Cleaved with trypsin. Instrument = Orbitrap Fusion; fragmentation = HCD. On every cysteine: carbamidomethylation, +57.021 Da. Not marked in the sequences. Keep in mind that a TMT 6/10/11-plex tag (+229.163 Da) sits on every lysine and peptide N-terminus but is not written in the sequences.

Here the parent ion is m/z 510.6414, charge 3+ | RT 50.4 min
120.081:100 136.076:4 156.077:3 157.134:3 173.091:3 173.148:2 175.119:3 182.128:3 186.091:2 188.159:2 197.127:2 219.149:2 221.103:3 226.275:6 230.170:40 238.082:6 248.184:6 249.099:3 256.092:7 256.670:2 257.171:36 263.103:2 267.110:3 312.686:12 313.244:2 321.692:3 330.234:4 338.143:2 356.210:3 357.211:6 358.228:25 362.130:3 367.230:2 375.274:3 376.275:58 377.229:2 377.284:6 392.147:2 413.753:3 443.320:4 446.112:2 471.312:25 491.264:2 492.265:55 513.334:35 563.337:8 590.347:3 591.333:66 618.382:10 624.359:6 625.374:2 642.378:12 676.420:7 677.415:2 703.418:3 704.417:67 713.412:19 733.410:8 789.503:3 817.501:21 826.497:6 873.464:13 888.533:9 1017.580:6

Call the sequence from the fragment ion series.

The precursor is at m/z 510.6414, its charge is 3+, and its neutral mass is 1528.902 Da.

y series, read from the C-terminus, beginning at water plus a proton (19.018):
y1 376.275: +357.257 = K(+229.16)
y2 513.334: +137.059 = H
y3 642.378: +129.044 = E
y4 713.412: +71.034 = A
y5 826.497: +113.085 = L/I
The last y ion falls 703.41 short of MH+, which corresponds to residues left unassigned

The b series goes from the N-terminus, and its starting value is a proton (1.007):
b2 492.265: +491.258 = a gap (could be D + F, or M + M, after taking off the terminal +229.16, in either order)
b3 591.333: +99.068 = V
b4 704.417: +113.084 = L/I
b5 817.501: +113.084 = L/I
b6 888.533: +71.032 = A
b7 1017.580: +129.047 = E
Step from the final b ion to the whole peptide (MH+ - H2O): 494.32 = a gap (could be H + K(+229.16), in either order)

Combined: [491.258 Da]VLLAEHK. These steps give only the mass of each gap. L = Leu or Ile.

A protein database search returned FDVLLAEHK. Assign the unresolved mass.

491.258 Da is (tmt)-FD, whose residues add up to 491.258.
Whole peptide: calculated 1528.902 Da, measured 1528.902.

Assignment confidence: secure
Ion assignments: 120.081 F immonium | 230.170 intact tag | 249.099 int EH-H2O | 257.171 y2++ | 267.110 int EH | 312.686 y3-H2O++ | 321.692 y3++ | 338.143 int AEH | 357.211 y4++ | 376.275 y1 | 413.753 y5++ | 492.265 b2 | 513.334 y2 | 563.337 a3 | 591.333 b3 | 642.378 y3 | 676.420 a4 | 704.417 b4 | 713.412 y4 | 789.503 a5 | 817.501 b5 | 826.497 y5 | 888.533 b6 | 1017.580 b7